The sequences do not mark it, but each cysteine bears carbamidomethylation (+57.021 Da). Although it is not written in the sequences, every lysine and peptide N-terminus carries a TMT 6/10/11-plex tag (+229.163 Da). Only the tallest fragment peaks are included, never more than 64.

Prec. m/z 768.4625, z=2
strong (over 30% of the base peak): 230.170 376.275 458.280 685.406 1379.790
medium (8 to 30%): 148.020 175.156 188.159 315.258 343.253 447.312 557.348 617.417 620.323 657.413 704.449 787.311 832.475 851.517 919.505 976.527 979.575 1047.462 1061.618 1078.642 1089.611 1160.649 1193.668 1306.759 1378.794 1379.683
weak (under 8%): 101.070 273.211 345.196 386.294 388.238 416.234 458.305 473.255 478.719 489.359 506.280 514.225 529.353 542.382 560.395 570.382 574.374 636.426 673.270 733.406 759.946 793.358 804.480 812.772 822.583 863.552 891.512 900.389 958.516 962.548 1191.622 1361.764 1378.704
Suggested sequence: LDVQFSGLAK - firm
Error: -1.3 ppm | Intensity explained: 70% | Backbone bonds with an ion: 9 of 9 | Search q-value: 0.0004 | Source protein: Filamin-A (Flna, Q8BTM8) | Taxon: Mus musculus
Ion assignments: 376.275 [y1], 447.312 [y2], 560.395 [y3], 617.417 [y4], 704.449 [y5], 851.517 [y6], 979.575 [y7], 1078.642 [y8], 1193.668 [y9], 343.253 [b1], 458.280 [b2], 557.348 [b3], 685.406 [b4], 832.475 [b5], 919.505 [b6], 976.527 [b7], 1089.611 [b8], 1160.649 [b9], 542.382 [y3-H2O], 962.548 [y7-NH3], 1061.618 [y8-NH3], 958.516 [b7-H2O], 315.258 [a1], 529.353 [a3], 657.413 [a4], 804.480 [a5], 891.512 [a6], 759.946 [p-NH3++], 101.070 [Imm-Q], 230.170 [whole tag]

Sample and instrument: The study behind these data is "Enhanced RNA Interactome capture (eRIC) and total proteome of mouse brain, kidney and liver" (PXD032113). Derived from Mus musculus. The proteins underwent trypsin digestion. Instrument used: Orbitrap Fusion Lumos.